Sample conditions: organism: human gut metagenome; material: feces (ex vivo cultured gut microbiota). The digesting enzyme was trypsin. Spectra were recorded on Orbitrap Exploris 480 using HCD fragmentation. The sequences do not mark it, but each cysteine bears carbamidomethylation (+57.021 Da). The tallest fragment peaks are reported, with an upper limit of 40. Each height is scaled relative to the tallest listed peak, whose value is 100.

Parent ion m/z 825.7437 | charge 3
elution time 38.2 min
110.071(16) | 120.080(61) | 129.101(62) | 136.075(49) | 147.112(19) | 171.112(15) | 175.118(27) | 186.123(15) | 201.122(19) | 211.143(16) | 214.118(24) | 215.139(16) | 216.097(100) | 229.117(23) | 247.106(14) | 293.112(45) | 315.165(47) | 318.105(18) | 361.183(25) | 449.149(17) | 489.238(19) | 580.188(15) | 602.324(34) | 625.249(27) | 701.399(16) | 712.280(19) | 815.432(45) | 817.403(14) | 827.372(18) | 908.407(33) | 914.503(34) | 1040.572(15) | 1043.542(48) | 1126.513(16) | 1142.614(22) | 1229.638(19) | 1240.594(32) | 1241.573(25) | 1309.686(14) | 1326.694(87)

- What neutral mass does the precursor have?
  2474.209 Da, from (m/z − 1.00728) × 3.

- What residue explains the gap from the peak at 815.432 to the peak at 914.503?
  The match is valine (V): gap 99.071, residue mass 99.068.

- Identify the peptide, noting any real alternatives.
  #1 SQVFSTAADNQPSVEVNVLQGER [confident]

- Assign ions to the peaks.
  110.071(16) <?> | 120.080(61) <F immonium> | 129.101(62) <?> | 136.075(49) <?> | 147.112(19) <?> | 171.112(15) <?> | 175.118(27) <y(1)> | 186.123(15) <int VN-CO> | 201.122(19) <int VE-CO> | 211.143(16) <?> | 214.118(24) <int VN> | 215.139(16) <?> | 216.097(100) <b(2)> | 229.117(23) <int VE> | 247.106(14) <?> | 293.112(45) <?> | 315.165(47) <b(3)> | 318.105(18) <?> | 361.183(25) <y(3)> | 449.149(17) <?> | 489.238(19) <y(4)> | 580.188(15) <?> | 602.324(34) <y(5)> | 625.249(27) <?> | 701.399(16) <y(6)> | 712.280(19) <?> | 815.432(45) <y(7)> | 817.403(14) <?> | 827.372(18) <?> | 908.407(33) <?> | 914.503(34) <y(8)> | 1040.572(15) <?> | 1043.542(48) <y(9)> | 1126.513(16) <?> | 1142.614(22) <y(10)> | 1229.638(19) <y(11)> | 1240.594(32) <?> | 1241.573(25) <?> | 1309.686(14) <y(12)-NH3> | 1326.694(87) <y(12)>

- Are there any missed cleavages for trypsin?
  No missed sites.

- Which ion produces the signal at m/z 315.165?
  The signal at m/z 315.165 is annotated b(3): the first 3 residues (SQV), charge 1+.

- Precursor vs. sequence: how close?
  The theoretical value, m/z 825.7419, yields a relative error of +2.2 ppm.

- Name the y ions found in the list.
  y1, y3, y4, y5, y6, y7, y8, y9, y10, y11 and y12.